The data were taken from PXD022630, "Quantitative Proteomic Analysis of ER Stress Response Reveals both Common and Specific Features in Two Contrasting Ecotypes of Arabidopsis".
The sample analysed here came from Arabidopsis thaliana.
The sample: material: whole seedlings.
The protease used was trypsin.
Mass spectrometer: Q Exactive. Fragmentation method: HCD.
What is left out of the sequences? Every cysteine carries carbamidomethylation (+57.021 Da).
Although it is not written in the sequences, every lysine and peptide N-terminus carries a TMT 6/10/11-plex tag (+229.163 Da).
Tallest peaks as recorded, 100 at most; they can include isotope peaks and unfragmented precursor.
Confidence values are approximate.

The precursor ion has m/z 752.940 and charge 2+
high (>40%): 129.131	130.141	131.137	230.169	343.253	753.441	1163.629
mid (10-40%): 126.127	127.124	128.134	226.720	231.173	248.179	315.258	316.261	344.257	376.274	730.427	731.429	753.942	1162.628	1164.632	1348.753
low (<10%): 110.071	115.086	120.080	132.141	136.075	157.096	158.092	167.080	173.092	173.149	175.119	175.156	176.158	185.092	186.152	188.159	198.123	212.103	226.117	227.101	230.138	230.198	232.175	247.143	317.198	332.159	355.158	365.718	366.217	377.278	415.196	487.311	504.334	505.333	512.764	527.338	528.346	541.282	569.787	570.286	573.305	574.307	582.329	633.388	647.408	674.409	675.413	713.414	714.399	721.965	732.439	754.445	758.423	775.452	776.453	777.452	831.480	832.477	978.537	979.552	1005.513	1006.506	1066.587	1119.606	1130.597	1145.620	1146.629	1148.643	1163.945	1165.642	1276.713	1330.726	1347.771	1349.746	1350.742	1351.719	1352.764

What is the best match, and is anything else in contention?
  LPSFTPEQK (prob. 0.99)

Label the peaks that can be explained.
  120.080 imm(F)
  126.127 reporter ion
  127.124 reporter ion
  128.134 reporter ion
  129.131 reporter ion
  130.141 reporter ion
  131.137 reporter ion
  132.141 reporter ion isotope
  230.169 tag ion
  231.173 tag ion isotope
  232.175 tag ion 2nd isotope
  315.258 a1+
  316.261 a1+ isotope
  332.159 int PSF
  343.253 b1+
  344.257 b1+ isotope
  355.158 int PEQ
  365.718 y4++
  376.274 y1+
  377.278 y1+ isotope
  487.311 y2-NH3+
  504.334 y2+
  505.333 y2+ isotope
  527.338 b3+
  573.305 y8-NH3++
  674.409 b4+
  675.413 b4+ isotope
  730.427 y4+
  775.452 b5+
  831.480 y5+
  978.537 y6+
  1162.628 y8+

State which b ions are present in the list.
b1, b3, b4 and b5.